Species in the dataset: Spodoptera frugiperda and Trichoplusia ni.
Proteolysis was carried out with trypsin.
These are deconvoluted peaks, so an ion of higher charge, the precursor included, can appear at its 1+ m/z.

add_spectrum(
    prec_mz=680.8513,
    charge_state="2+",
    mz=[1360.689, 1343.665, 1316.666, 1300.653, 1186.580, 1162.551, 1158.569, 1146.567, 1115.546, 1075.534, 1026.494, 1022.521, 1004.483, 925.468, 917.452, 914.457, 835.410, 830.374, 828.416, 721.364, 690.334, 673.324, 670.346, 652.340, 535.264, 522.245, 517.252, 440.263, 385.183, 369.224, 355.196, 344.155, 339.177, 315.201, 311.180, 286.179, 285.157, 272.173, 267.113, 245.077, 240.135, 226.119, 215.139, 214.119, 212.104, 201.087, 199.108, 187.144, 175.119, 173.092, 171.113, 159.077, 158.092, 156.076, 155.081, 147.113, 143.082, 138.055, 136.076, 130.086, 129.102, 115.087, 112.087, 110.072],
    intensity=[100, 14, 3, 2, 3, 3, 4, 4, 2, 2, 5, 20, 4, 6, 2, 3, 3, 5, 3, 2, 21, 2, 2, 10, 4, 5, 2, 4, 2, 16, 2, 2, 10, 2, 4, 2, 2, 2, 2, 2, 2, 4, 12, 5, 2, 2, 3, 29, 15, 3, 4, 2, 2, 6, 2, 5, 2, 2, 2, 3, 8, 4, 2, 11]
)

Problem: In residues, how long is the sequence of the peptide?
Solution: A total of 12 residues.

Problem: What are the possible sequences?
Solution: (-17.03)-QARPPHC(+57.02)LTAAR
Probability: 99%

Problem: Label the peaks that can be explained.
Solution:
* 110.072 = Imm-H
* 112.087 = Imm-R-NH3
* 155.081 = a2
* 158.092 = y1-NH3
* 175.119 = y1
* 286.179 = int(LTA)
* 311.180 = a3
* 339.177 = b3
* 670.346 = b6
* 828.416 = y7
* 830.374 = b7
* 925.468 = y8
* 1022.521 = y9
* 1026.494 = b9-H2O
* 1115.546 = b10
* 1186.580 = b11
* 1360.689 = prec

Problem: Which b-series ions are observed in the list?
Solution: b3, b6, b7, b10 and b11.

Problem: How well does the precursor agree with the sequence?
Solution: The mass error is +3.7 ppm, as the calculated m/z is 680.8488.

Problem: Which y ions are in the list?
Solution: y1, y7, y8 and y9.